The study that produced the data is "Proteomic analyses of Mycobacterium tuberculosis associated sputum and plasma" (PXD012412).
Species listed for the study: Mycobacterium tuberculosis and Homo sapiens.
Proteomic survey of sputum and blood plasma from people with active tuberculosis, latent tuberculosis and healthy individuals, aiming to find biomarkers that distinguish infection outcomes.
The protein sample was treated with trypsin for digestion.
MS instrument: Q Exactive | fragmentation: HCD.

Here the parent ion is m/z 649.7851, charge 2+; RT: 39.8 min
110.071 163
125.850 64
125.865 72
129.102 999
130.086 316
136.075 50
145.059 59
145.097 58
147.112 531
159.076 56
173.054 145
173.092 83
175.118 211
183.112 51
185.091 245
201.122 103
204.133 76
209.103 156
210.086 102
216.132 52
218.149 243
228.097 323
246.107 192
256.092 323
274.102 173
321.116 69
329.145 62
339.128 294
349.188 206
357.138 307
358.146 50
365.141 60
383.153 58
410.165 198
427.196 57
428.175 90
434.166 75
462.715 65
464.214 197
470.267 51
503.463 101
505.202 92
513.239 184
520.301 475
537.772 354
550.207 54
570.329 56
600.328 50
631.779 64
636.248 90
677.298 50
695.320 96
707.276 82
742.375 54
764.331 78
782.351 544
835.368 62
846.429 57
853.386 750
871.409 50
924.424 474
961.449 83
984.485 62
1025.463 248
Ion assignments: 147.112 y1+ +K, 218.149 y2+ +A, 349.188 y3+ +M, 464.214 y4+ +D, 695.320 y6+ +CK, 782.351 y7+ +S, 853.386 y8+ +A, 427.196 y8++, 924.424 y9+ +A, 462.715 y9++, 1025.463 y10+ +T, 513.239 y10++, 173.054 b2+ +DG, 274.102 b3+ +T, 129.102 y1-H2O+, 130.086 y1-NH3+, 201.122 y2-NH3+, 764.331 y7-H2O+, 256.092 b3-H2O+, 357.138 b4-H2O+, 428.175 b5-H2O+, 145.059 a2+, 246.107 a3+, 145.097 int(TA-CO), 159.076 int(GT), 173.092 int(TA), 434.166 int(SCKD)
Proposed sequence: DGTTAASCKDMAK
Probability: 99%
Modified residues: none; Molecular formula: C50H87N15O21S2; Monoisotopic mass: 1297.5642 Da; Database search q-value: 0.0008; Source protein: Mucin-5B (MUC5B, Q9HC84); Protein positions: 5236-5248; Protein's organism: Homo sapiens